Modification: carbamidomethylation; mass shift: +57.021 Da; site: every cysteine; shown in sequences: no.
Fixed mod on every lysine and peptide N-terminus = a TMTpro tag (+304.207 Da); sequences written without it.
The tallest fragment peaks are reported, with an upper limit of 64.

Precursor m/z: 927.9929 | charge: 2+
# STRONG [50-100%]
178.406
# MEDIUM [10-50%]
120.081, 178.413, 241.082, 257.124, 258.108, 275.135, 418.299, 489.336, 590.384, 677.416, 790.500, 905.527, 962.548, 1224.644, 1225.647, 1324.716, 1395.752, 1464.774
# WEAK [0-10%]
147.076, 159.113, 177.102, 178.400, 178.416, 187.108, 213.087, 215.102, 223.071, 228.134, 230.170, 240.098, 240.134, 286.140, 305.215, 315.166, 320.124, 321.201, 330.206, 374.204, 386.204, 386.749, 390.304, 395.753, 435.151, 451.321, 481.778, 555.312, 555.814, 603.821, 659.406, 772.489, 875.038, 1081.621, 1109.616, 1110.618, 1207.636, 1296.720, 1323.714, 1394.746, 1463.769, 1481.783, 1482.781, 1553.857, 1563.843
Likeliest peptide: IATSLDGFDVASVQQ
Estimated confidence: secure
PTMs: only the fixed ones; Molecular formula: C75[13C]7H132N18[15N]2O28; Calculated mass: 1853.9695 Da; Precursor mass error: +0.9 ppm; Explained intensity: 52%; Bond coverage: 14 of 14; From protein: Perilipin-3 (PLIN3, O60664); Taxon: Homo sapiens; Observed mass: 1853.971 Da; Specificity: one end was not made by the enzyme; Order not fixed by the main ion series: none
Explained peaks: 120.08 imm F, 147.08 y1, 257.12 y2-H2O, 258.11 y2-NH3, 275.14 y2, 286.14 int LDG, 305.22 whole tag, 315.17 int SVQ, 320.12 int DGF, 374.20 y3, 386.20 int ASVQ, 390.30 a1, 418.30 b1, 435.15 int DGFD, 489.34 b2, 590.38 b3, 659.41 b4-H2O, 677.42 b4, 772.49 b5-H2O, 790.50 b5, 905.53 b6, 962.55 b7, 1081.62 a8, 1109.62 b8, 1224.64 b9, 1323.71 b10, 1394.75 b11, 1463.77 b12-H2O, 1481.78 b12, 1482.78 b12 M+1

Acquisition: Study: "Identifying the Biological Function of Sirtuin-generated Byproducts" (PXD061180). The origin of the sample is Homo sapiens. Experimental condition: strain: HCT116; material: cell lysate; extract: soluble fraction after 48-58 °C heat gradient; multiplexed treatments: water control, O-acetyl-ADP-ribose, ADP-ribose, nicotinamide, NAD, AMP (1 mM each). Proteolysis: trypsin. Mass spectrometer: Orbitrap Fusion Lumos. Fragmentation method: HCD.